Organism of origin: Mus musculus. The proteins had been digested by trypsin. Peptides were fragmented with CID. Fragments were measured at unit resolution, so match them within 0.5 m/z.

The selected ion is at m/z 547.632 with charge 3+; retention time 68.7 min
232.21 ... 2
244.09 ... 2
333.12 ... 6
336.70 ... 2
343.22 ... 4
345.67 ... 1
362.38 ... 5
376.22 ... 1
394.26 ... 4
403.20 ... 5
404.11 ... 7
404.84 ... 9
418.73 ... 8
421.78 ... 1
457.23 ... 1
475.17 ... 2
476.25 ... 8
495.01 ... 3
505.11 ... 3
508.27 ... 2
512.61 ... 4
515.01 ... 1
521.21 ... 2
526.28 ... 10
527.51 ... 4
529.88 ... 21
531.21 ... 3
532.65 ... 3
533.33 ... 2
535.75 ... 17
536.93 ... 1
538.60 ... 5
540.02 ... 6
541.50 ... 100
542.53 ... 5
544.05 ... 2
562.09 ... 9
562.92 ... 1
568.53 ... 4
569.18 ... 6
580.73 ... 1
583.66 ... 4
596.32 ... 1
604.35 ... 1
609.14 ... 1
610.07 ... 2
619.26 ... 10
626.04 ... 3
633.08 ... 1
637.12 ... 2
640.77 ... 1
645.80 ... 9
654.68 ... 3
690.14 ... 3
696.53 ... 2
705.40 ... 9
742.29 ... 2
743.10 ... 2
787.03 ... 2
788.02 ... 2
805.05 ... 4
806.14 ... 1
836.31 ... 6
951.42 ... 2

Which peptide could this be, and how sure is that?
[TMT6plex]-IPEGPIDQGTATGR
Match probability: 0.99

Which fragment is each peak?
y2 at 232.21, y3 at 333.12, b1 at 343.22, y8(2+) at 403.20, y4 at 404.11, b6(2+) at 418.73, b7(2+) at 476.25, y5 at 505.11, y10(2+) at 508.27, precursor-18(3+) at 541.50, y6 at 562.09, y6 isotope at 562.92, b3 at 569.18, b10(2+) at 619.26, b11-18(2+) at 645.80, b11(2+) at 654.68, y7 at 690.14, b12(2+) or b5-18 at 705.40, b6 at 836.31, b7 at 951.42